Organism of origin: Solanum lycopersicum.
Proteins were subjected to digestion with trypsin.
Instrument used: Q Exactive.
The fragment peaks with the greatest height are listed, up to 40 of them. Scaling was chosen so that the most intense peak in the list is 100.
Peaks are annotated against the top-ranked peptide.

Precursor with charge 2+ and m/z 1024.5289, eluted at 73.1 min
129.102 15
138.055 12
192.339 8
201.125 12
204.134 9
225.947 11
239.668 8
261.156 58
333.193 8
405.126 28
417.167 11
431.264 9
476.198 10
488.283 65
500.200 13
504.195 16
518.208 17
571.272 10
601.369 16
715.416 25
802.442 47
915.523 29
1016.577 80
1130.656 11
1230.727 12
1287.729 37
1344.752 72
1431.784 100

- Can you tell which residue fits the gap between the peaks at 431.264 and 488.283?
  The spacing comes out at 57.019. That corresponds to glycine (G), residue mass 57.021.

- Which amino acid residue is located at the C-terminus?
  Lysine, i.e. K.

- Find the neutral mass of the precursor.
  First m/z − 1.00728, then × 2: 2047.043 Da.

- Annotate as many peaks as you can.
  129.102  y1-18
201.125  b2
204.134  y2
261.156  y3
405.126  int. SSDD
431.264  y5
488.283  y6
500.200  b5-18
518.208  b5
601.369  y7
715.416  y8
802.442  y9
915.523  y10
1016.577  y11
1230.727  y13
1287.729  y14
1344.752  y15
1431.784  y16

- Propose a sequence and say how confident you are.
  1. LSSDDVSGGTITLSNIGGIGGK [firm]

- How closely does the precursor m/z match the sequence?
  Compared with the calculated m/z (1024.5289), the error amounts to 0.0 ppm.

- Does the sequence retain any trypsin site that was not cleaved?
  No, none.

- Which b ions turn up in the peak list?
  b2 and b5.

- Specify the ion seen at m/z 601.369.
  At m/z 601.369: y7, corresponding to the last 7 residues (IGGIGGK), charge 1+.